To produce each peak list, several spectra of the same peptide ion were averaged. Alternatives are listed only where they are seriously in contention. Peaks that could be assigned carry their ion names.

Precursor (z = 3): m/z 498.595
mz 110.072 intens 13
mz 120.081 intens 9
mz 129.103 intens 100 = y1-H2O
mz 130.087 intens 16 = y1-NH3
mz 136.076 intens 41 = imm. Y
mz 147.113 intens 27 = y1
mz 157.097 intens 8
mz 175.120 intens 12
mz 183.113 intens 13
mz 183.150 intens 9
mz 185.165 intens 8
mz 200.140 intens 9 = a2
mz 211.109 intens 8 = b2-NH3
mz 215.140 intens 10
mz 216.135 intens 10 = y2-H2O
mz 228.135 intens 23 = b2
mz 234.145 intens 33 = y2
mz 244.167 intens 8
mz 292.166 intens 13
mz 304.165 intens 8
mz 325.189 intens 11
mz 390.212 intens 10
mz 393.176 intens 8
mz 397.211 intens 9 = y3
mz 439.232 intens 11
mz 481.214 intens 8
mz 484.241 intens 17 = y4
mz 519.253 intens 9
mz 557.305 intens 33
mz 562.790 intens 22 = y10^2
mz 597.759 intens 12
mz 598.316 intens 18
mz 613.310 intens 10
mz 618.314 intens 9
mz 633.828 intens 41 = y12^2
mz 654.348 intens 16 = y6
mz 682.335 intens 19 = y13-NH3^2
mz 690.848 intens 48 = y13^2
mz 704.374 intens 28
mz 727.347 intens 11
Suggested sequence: INAAARQN(+0.98)GISYSK
ID confidence: near certain, 99%
Other possibilities: n/a
Elemental formula: C63H104N20O22; Theoretical neutral mass: 1492.7634 Da; Matched intensity: 60%; Protein match: Large ribosomal subunit protein bL20 (rplT, P0A7L3); Protein positions: 65-78; Organism: Escherichia coli; Order not shown by the fragments: A5-N8, G9-I10

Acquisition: The specimen is from Escherichia coli. Method used for fragmentation: HCD.